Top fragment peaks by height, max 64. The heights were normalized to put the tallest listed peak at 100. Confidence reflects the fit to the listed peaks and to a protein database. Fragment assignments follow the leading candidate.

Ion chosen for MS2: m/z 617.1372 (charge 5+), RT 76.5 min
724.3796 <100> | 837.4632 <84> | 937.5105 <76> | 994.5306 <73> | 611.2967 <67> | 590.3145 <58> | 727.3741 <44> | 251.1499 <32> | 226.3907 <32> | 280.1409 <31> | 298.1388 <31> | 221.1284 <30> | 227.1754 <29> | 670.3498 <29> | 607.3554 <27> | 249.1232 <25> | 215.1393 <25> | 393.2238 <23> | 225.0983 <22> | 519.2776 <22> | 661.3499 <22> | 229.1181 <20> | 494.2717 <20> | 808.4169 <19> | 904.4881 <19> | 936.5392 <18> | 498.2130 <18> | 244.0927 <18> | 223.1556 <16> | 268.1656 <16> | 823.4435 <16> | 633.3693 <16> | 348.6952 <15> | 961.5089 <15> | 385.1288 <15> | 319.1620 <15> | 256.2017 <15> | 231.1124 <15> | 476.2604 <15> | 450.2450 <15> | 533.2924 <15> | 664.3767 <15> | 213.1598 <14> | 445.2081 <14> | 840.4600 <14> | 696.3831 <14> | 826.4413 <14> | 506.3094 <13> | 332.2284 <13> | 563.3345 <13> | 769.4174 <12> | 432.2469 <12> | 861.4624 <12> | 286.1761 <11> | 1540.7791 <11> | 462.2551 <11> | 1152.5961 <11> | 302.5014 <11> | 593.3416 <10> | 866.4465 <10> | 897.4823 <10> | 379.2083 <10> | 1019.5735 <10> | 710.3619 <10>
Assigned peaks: y2 319.1620; y3 432.2469; y4 519.2776; y5 590.3145; y6 727.3741; y7 826.4413; y8 897.4823; y9 994.5306; b2 227.1754; b5 611.2967; b6 724.3796; b7 837.4632; b8 936.5392; b9-H2O 1019.5735; a6 696.3831; int(PAV) 268.1656; int(AAH) 280.1409; int(TLA) 286.1761; int(PAE) 298.1388; int(AVHA) 379.2083; int(SHC(cam)) 385.1288; int(LAAH) 393.2238; int(PAEF) 445.2081; int(PAVHA) 476.2604; int(LSHC(cam)) 498.2130
Peptide matches:
- LLSHC(cam)LLVTLAAHLPAEFTPAVHASLD(cam)K (30%)
- LLSHC(cam)LLVTLAAHLPAEFTPAVHASLDK(cam) (5%)
Precursor neutral mass: 3080.650 Da

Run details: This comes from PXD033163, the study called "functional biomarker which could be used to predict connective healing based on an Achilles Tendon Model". The sample comes from Homo sapiens. Tendon biopsies from patients with acute Achilles tendon rupture taken during surgical repair were profiled by label-free proteomics to find proteins prognostic of good versus poor 1-year patient-reported and functional outcome. The candidate eEF2 was then studied by gene silencing in fibroblasts. Experimental condition: material: Achilles tendon biopsy; clinical group: acute Achilles tendon rupture; method: C18 nanoLC, Q Exactive HF, data-dependent HCD. The enzyme used for digestion was trypsin. Fragmented using HCD.